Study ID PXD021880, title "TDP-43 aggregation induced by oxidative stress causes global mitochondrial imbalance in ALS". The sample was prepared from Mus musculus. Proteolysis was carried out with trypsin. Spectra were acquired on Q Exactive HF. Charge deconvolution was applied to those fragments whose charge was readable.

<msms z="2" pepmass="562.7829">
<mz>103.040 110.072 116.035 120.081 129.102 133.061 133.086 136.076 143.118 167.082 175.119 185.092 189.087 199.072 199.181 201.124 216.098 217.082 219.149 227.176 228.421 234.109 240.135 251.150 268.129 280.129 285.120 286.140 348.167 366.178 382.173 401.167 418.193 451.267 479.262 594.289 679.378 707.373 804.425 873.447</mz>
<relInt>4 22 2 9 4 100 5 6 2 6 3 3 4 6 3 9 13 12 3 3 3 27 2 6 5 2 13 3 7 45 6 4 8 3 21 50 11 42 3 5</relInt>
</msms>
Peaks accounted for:
110.072	immonium H
116.035	y1-NH3+
133.061	y1+
167.082	int. PS-H2O
185.092	int. PS
189.087	int. ST
201.124	a2+
216.098	y2-H2O+
217.082	y2-NH3+
234.109	y2+
251.150	int. IH
268.129	int. PST-H2O
286.140	int. PST
348.167	b3-H2O+
366.178	b3+
401.167	y4-NH3+
418.193	y4+
451.267	a4+
479.262	b4+
594.289	b5+
679.378	a6+
707.373	b6+
804.425	b7+
873.447	b8-H2O+
Shortlist:
1. DIHLDLPSTN [99%]
Modified residues: none; Chemical formula: C48H77N13O18; Theoretical neutral mass: 1123.5510 Da; Intensity explained: 85%; Backbone bonds with an ion: 7 of 9; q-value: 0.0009; Protein: Protein SON (Son, Q9QX47); Location: 1690-1699; Taxon: Mus musculus; Cleavage: one end was not made by the enzyme; Order taken from the database: D1-H3